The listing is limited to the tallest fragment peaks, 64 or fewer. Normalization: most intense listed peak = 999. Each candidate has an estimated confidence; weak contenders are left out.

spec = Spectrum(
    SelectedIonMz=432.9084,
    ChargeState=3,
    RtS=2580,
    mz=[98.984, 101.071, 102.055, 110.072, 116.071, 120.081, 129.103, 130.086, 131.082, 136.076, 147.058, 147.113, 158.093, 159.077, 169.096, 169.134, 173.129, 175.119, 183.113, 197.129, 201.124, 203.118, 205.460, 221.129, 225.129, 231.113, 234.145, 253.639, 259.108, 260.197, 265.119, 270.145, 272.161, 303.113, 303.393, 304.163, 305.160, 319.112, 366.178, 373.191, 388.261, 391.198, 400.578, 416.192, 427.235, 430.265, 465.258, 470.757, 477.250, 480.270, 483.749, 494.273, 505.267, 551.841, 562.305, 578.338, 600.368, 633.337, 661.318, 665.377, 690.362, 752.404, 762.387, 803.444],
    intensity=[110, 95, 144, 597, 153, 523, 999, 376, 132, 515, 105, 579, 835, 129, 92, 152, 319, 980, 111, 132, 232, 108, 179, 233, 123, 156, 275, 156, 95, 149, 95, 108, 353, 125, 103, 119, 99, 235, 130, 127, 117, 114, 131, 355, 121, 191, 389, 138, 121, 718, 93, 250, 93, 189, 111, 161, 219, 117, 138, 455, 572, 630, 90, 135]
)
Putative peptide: KEVHLGAC[Propionamide]GALK
Match confidence: good, 90%
Elemental formula: C56H97N17O16S; Source protein: Catenin delta-1 (CTNND1, O60716); Position in protein: 422-433; Order not fixed by the main ion series: K1-V3
Peak annotations: 147.113 -> y1 | 260.197 -> y2 | 388.261 -> y4 | 562.305 -> y5 | 633.337 -> y6 | 690.362 -> y7 | 803.444 -> y8 | 470.757 -> y9^2 | 494.273 -> b4 | 483.749 -> b9^2 | 129.103 -> y1-H2O | 130.086 -> y1-NH3 | 477.250 -> b4-NH3 | 427.235 -> parent-NH3^3 | 303.113 -> int GAC[Propionamide] | 366.178 -> int EVH | 102.055 -> E immonium | 110.072 -> H immonium

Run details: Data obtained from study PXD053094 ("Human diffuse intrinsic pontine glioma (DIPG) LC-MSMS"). The sample under study is from Homo sapiens. Experimental condition: material: anti-Flag immunoprecipitate from whole-cell lysate; extract: Flag affinity pull-down, SDS-PAGE gel bands. The protease here was trypsin. Fragmentation by HCD; spectra measured on Q Exactive HF.